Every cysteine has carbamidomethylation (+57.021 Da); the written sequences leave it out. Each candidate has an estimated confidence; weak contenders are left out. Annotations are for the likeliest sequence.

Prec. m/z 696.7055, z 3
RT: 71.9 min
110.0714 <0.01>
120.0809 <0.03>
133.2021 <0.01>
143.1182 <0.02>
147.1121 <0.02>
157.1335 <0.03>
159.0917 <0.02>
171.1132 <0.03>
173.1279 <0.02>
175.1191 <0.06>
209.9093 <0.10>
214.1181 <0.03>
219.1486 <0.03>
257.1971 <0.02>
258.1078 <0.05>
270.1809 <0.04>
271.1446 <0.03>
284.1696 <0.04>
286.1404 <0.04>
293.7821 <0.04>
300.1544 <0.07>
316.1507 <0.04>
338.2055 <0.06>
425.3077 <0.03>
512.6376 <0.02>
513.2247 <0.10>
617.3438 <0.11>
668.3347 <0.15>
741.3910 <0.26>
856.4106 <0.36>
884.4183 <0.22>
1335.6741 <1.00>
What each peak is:
| m/z | ion |
|---|---|
| 110.0714 | imm. H |
| 143.1182 | int(AV-CO) |
| 147.1121 | y1 |
| 157.1335 | a2 |
| 171.1132 | int(AV) |
| 258.1078 | int(ADA) |
| 270.1809 | int(VGL) |
| 284.1696 | y2 |
| 286.1404 | int(DAV) |
| 300.1544 | b3 |
| 617.3438 | y5 |
| 668.3347 | y11(2+) |
| 1335.6741 | y11 |
Sequence: IADAVGLLPTEYDLYGIHK
Reliability: fairly confident
Modifications: none; Chemical formula: C97H150N22O29; Calculated monoisotopic mass: 2087.0939 Da; Matched intensity: 52%; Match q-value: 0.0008; Species: Chlamydomonas reinhardtii; Precursor neutral mass: 2087.095 Da; Order taken from the database: I1-D3, A4-L8, P9-L14, Y15-I17

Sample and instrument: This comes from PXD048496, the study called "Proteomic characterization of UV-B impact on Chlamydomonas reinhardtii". Sample origin: Chlamydomonas reinhardtii. Recorded for this sample: material: cells, membrane-enriched pellet; treatment: UV-B; time: 16 h; medium: High Salt Medium. Protease for the digest: trypsin. For these measurements the instrument was Q Exactive HF.